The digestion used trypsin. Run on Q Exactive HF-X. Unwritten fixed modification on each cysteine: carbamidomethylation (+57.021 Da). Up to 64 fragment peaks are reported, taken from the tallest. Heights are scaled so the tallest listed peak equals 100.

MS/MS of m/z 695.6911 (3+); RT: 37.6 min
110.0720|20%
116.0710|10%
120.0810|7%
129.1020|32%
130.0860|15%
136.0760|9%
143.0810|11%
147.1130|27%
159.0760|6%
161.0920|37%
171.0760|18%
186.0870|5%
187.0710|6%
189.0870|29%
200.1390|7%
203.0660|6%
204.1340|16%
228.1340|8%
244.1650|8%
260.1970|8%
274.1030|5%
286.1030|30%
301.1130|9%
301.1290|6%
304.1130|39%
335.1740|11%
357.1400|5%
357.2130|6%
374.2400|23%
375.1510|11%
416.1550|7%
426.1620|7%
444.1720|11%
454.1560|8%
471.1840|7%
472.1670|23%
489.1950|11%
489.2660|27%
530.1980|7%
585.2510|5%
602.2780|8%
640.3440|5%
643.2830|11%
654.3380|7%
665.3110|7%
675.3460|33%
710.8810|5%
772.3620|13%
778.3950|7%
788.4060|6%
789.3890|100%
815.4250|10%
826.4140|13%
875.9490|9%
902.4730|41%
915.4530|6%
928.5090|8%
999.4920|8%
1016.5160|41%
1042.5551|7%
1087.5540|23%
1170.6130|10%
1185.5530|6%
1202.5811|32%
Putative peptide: ELRESSLLNQHICAVMGK
Est. probability: 99%
Mods: only the fixed ones
Chemical formula: C87H149N27O28S2
Monoisotopic mass: 2084.0507 Da
Error: +0.4 ppm
Cleavages seen: 10 of 17
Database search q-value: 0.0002
Neutral mass: 2084.051 Da
Fragment ions: 110.0720 [imm. H] | 129.1020 [y1-H2O] | 130.0860 [y1-NH3] | 147.1130 [y1] | 204.1340 [y2] | 335.1740 [y3] | 654.3380 [b11(2+)] | 665.3110 [y6] | 710.8810 [b12(2+)] | 778.3950 [y7] | 815.4250 [b7] | 826.4140 [b14(2+)] | 875.9490 [b15(2+)] | 915.4530 [y8] | 928.5090 [b8] | 1042.5551 [b9] | 1170.6130 [b10]